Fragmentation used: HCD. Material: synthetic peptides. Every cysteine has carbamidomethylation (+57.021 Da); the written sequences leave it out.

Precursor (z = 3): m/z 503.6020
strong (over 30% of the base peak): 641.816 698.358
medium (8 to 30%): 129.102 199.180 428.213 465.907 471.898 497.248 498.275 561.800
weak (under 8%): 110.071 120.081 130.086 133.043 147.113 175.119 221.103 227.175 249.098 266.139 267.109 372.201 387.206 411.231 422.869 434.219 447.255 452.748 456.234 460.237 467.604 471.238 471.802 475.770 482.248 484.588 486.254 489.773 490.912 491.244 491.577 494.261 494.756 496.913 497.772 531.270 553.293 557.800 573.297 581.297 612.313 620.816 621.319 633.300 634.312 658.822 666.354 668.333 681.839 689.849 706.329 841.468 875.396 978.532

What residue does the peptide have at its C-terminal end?
R, that is, arginine.

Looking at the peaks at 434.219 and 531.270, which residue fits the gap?
Subtraction gives 97.051, which matches the residue mass of proline (P) (97.053).

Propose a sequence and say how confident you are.
LLCQGLRHPVCR (almost certain, 99%)

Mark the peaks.
* 110.07 = imm H
* 133.04 = imm C(cam)
* 175.12 = y1
* 199.18 = a2
* 227.18 = b2
* 266.14 = y4++
* 387.21 = b3
* 428.21 = y10+++
* 434.22 = y3
* 465.91 = y11+++
* 489.77 = b8++
* 497.25 = b4-H2O
* 497.77 = y8++
* 498.28 = y8++ isotope
* 531.27 = y4
* 553.29 = y9-NH3++
* 561.80 = y9++
* 633.30 = y10-NH3++
* 641.82 = y10++
* 668.33 = y5
* 689.85 = y11-NH3++
* 698.36 = y11++
* 841.47 = b7
* 978.53 = b8